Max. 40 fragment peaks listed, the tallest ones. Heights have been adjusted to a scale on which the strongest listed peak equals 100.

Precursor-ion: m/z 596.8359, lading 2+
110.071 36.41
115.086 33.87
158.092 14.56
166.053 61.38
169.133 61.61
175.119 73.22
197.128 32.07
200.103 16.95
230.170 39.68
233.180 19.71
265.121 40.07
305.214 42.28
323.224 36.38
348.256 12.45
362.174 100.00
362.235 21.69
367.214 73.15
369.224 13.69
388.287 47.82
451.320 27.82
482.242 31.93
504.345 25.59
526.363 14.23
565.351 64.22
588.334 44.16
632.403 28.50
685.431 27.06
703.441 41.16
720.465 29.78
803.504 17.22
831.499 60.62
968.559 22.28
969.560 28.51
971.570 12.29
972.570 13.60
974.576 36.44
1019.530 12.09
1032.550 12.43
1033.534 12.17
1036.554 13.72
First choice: K(+304.21)AQAQPVM(+15.99)
Estimated confidence: 0.90
Formula: C45[13C]7H90N12[15N]2O15S | Monoisotopic mass: 1191.6606 Da | Mass error: -2.8 ppm | Share of listed intensity explained: 33% | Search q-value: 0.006 | Taxon: Homo sapiens | Observed mass: 1191.657 Da
Peak labels: 166.053 is y1+, 265.121 is y2+, 362.174 is y3+, 504.345 is b2+, 632.403 is b3+, 703.441 is b4+, 831.499 is b5+, 685.431 is b4-H2O+, 803.504 is a5+, 305.214 is whole tag

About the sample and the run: Species of origin: Homo sapiens. The protease here was trypsin. For these measurements the instrument was Orbitrap Exploris 480 and fragmentation was done by HCD.